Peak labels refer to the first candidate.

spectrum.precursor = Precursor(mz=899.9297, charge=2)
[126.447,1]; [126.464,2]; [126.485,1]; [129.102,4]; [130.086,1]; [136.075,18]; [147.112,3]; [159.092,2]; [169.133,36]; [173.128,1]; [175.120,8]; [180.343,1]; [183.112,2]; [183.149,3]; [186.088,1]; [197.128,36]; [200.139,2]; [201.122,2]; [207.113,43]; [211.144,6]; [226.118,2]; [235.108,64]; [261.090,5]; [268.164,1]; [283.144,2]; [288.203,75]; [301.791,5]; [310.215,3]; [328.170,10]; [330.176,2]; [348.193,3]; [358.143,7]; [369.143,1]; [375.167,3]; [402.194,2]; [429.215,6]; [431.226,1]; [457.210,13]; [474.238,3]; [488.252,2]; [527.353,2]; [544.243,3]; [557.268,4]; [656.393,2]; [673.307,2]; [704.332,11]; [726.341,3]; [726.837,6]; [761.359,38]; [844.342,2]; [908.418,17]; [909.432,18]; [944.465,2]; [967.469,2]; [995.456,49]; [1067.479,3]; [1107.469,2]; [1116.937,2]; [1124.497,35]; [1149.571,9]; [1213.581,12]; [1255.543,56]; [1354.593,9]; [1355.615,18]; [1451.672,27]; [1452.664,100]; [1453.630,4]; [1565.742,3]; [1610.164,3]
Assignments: 288.203 [y2], 235.108 [b2], 1255.543 [y11], 995.456 [y9], 207.113 [a2], 761.359 [y7], 169.133 [int. PV-CO], 197.128 [int. PV], 1124.497 [y10], 1451.672 [y13], 136.075 [imm(Y)], 908.418 [y8], 457.210 [int. PVME], 704.332 [y6], 328.170 [int. PVM], 1354.593 [y12], 175.120 [y1], 211.144 [int. LP], 261.090 [int. ME], 557.268 [y5], 544.243 [int. PVMES], 726.341 [y13++], 310.215 [int. LPV], 348.193 [b3], 183.149 [int. LP-CO], 1107.469 [y10-NH3], 330.176 [b3-H2O]
Sequence: AYLPVMESFGFN[Ammonia-loss]GDLR (confidence 70%)
Neutral mass: 1797.845 Da

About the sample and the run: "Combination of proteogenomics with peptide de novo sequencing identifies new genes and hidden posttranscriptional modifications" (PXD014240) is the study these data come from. The sample originates from Sordaria macrospora. Conditions of this sample: strain: R19027 (wild type); genotype: wild type; genome: PRJNA391581; material: mycelium; time: 7 days; medium: BMM liquid medium; method: trypsin digestion, pH 8. The proteins had been digested by trypsin.